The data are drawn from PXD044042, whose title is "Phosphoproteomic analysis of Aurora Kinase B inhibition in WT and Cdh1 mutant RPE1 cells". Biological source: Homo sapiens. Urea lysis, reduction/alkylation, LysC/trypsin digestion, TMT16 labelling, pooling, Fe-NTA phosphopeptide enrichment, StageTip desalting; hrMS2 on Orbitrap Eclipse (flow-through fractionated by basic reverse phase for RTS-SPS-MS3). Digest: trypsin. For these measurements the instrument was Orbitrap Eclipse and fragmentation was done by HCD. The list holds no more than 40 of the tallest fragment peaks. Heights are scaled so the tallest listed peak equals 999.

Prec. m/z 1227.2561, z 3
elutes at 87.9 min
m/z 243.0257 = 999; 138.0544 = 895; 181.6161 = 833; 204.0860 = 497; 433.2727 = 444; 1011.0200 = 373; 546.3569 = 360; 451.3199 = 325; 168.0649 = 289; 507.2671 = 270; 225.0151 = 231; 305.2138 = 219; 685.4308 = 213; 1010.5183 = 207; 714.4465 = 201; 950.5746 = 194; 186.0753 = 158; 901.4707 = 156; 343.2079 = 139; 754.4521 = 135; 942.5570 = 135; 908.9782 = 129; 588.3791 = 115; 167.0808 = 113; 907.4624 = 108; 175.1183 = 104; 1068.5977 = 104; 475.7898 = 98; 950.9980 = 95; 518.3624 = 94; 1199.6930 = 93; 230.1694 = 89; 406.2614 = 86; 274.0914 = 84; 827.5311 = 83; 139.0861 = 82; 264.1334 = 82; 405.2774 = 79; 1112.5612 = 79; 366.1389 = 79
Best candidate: (tmtpro)-QLPALDGSLMGPES(ph)PPAQEEEAPVS(ph)PHK(tmtpro)
Estimated probability: 80%
Alternatives: (tmtpro)-QLPALDGS(ph)LMGPESPPAQEEEAPVS(ph)PHK(tmtpro) (5%)
Same sequence; the site is what is uncertain.
Protein: Protein KRI1 homolog (KRI1, Q8N9T8) | Protein's organism: Homo sapiens | Observed mass: 3678.746 Da
Peak assignments (top candidate): {"b1": 433.2727, "b2": 546.3569, "y1": 451.3199, "cleaved tag": 305.2138, "y3": 685.4308, "b4": 714.4465, "y6-H3PO4": 950.5746, "y14-H3PO4 2+": 901.4707, "y4-H3PO4": 754.4521, "b6": 942.5570, "y2": 588.3791, "b8-H2O": 1068.5977, "y6-H3PO4 2+": 475.7898, "a2": 518.3624, "b9": 1199.6930, "b5": 827.5311, "a1": 405.2774}